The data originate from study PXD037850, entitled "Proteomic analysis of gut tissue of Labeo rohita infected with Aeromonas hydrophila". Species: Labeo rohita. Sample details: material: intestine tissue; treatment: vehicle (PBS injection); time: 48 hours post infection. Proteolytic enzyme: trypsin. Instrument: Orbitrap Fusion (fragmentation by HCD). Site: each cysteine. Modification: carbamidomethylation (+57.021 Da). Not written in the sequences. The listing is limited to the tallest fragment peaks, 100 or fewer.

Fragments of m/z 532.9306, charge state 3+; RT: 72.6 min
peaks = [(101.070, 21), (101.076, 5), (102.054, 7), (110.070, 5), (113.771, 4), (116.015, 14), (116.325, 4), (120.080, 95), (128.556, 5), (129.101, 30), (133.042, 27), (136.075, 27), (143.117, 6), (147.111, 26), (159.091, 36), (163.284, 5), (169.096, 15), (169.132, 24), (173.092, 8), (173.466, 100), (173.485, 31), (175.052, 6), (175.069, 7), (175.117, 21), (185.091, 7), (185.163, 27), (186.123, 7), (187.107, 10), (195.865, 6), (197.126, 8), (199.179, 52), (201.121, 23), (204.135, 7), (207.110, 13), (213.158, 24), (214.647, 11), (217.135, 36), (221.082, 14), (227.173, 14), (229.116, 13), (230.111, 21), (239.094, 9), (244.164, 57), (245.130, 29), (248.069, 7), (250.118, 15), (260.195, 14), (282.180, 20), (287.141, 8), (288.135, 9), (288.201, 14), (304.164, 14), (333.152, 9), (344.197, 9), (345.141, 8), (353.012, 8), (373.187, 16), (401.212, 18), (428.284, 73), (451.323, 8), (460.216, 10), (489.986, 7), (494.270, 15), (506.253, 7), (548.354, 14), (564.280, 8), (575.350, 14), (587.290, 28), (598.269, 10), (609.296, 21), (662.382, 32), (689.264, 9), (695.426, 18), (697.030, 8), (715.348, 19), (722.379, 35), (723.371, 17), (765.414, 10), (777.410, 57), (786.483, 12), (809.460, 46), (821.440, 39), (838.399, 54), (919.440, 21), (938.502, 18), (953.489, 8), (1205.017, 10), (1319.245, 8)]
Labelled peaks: 120.080: imm(F) | 428.284: y4 | 777.410: y7 | 662.382: y6 | 129.101: y1-H2O | 133.042: imm(C(cam)) | 185.163: a2 | 147.111: y1 | 213.158: b2 | 282.180: int. PAL | 373.187: b3 | 575.350: y5 | 260.195: y2 | 214.647: y4 2+ | 460.216: b4 | 689.264: b6-H2O
Best candidate: VLCSSCLDSFPALK
Match confidence: 0.99
Close rivals: none close
Modified residues: only the fixed ones
Molecular formula: C69H113N17O22S2
Share of listed intensity explained: 28%
Order taken from the database: V1-L2, S5-L7, P11-A12
Probable second peptide in the scan: LMVLDATFR/2 at m/z 533.29, with 175.117: y1 | 245.130: b2 | 344.197: b3 | 494.270: y4 | 609.296: y5 | 722.379: y6 | 821.440: y7